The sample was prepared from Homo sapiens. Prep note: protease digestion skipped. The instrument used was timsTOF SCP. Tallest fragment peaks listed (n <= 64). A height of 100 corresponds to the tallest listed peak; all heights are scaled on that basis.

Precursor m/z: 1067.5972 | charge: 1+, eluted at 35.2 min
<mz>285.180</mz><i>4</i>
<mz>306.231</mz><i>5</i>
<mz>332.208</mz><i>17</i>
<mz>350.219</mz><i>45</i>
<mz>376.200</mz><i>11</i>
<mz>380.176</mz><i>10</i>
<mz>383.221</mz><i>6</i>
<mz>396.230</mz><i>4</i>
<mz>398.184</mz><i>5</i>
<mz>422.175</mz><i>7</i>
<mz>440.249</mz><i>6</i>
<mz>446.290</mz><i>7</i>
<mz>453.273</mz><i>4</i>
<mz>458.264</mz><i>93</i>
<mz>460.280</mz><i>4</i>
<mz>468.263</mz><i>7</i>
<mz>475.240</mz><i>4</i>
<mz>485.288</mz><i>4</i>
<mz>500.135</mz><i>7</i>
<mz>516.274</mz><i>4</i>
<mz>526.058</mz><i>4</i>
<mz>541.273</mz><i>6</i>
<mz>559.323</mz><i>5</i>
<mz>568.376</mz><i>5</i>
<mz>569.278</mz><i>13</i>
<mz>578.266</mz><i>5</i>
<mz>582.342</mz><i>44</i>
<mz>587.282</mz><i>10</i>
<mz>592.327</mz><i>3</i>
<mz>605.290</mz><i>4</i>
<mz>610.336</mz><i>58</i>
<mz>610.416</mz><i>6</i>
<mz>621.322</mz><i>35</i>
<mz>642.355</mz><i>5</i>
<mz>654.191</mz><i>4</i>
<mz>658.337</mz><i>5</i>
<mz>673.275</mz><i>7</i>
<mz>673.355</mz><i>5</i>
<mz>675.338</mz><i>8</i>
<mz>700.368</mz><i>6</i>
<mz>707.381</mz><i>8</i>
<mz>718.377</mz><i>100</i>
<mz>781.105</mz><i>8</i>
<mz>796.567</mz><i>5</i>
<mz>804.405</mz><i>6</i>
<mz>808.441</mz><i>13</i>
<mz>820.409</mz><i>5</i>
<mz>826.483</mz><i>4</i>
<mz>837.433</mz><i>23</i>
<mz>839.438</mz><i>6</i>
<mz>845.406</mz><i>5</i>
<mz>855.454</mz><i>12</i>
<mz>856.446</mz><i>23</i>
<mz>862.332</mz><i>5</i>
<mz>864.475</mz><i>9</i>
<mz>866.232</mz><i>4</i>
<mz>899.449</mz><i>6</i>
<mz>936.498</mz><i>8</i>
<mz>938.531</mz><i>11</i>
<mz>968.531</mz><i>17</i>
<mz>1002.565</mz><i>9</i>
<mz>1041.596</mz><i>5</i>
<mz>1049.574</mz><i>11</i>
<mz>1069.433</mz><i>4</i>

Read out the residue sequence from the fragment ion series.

The neutral mass is 1066.590 Da for the 1+ precursor at m/z 1067.5972.

y series, C-terminal end first, starting from the mass of water plus a proton (19.018):
y 458.264: +439.246 = an open gap
y 621.322: +163.058 = Y
y 718.377: +97.055 = P
y 855.454: +137.077 = H
y 968.531: +113.077 = L/I
Delta mass, final y ion to intact peptide (MH+): 99.07 = V

b ions read from the N-terminal end; the starting point is a proton (1.007):
b 350.219: +349.212 = an open gap
b 610.336: +260.117 = a gap that could be L/I + M(+15.99), or P + Y
b 707.381: +97.045 = P
b 808.441: +101.060 = T
b 936.498: +128.057 = Q
Delta (MH+ - H2O - last b): 113.09 = L/I

Result: VLHPYPTQI, 1066.581 Da (calculated). The masses do not tell L from I, so that choice is not read from the ladders.

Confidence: 99%
Peak identities: [(350.219, "b3"), (398.184, "int. HPY"), (440.249, "y4-H2O"), (458.264, "y4"), (582.342, "a5"), (587.282, "int. PYPTQ"), (592.327, "b5-H2O"), (610.336, "b5"), (621.322, "y5"), (700.368, "y6-H2O"), (707.381, "b6"), (718.377, "y6"), (808.441, "b7"), (837.433, "y7-H2O"), (855.454, "y7"), (936.498, "b8"), (968.531, "y8"), (1049.574, "parent-H2O")]